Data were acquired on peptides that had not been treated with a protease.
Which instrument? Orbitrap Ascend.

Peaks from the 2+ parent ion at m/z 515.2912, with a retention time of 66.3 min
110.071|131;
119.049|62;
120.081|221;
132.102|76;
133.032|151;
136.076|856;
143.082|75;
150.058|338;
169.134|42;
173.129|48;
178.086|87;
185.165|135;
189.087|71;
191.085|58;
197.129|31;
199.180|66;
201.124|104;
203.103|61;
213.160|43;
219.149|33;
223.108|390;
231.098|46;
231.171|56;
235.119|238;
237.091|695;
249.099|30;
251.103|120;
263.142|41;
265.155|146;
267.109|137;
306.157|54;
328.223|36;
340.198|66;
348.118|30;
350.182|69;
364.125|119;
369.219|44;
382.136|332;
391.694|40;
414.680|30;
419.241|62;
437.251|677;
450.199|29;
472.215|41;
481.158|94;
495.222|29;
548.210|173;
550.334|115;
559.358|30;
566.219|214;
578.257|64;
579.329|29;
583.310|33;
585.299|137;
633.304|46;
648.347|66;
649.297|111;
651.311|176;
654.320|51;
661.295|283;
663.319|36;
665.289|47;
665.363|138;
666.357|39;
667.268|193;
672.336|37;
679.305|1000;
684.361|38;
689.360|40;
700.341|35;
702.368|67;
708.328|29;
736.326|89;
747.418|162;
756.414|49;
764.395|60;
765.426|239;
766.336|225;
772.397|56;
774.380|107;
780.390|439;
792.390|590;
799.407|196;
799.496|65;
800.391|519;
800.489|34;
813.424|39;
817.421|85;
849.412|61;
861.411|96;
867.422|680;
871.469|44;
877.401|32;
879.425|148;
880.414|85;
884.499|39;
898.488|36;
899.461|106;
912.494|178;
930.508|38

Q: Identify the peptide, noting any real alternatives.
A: VLQTHSVFV, 0.99

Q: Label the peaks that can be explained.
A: imm. H at 110.071, imm. F at 120.081, a2 at 185.165, b2 at 213.160, y2 at 265.155, b5 at 579.329, b6-H2O at 648.347, b6 at 666.357, y6 at 689.360, b7-H2O at 747.418, b7 at 765.426, y7-H2O at 799.407, y7-NH3 at 800.391, y7 at 817.421, a8 at 884.499, b8 at 912.494, y8 at 930.508
Probable co-eluting peptide: YSDDIPHAL, 2+, precursor 515.75. Ions: y1 at 132.102, b2 at 251.103, y3 at 340.198, y4 at 437.251, b4 at 481.158, y5 at 550.334, y6 at 665.363, y7 at 780.390, y8 at 867.422